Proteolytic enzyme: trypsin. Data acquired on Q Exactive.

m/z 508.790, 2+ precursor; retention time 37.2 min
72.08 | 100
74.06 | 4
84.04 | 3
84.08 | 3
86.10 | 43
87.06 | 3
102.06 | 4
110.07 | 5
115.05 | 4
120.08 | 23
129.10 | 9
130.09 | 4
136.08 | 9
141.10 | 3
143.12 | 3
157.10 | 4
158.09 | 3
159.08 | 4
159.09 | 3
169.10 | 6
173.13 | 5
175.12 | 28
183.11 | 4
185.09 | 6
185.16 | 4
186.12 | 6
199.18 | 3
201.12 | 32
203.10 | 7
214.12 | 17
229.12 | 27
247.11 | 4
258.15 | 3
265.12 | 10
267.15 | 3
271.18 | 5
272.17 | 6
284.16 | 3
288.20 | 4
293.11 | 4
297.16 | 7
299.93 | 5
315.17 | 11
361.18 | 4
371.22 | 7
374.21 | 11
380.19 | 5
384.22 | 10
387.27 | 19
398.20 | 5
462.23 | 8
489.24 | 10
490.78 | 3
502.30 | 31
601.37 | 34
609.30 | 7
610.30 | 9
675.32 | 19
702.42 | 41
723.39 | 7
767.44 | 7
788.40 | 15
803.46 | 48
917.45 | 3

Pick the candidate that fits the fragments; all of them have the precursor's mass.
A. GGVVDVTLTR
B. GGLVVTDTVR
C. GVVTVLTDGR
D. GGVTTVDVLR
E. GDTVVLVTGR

Which one? D, GGVTTVDVLR.

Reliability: 0.99
Peaks accounted for: imm(V) 72.08, imm(T) 74.06, imm(L/I) 86.10, a2 87.06, b2 115.05, internal GV-CO 129.10, internal GV 157.10, y1-NH3 158.09, internal VT-CO 173.13, y1 175.12, internal VT-H2O 183.11, internal TT-H2O 185.09, a3 186.12, internal VT 201.12, internal TT 203.10, b3 214.12, internal GVT 258.15, y2-NH3 271.18, y2 288.20, b4-H2O 297.16, b4 315.17, y3 387.27, b5-H2O 398.20, y4 502.30, y5 601.37, y6 702.42, y7 803.46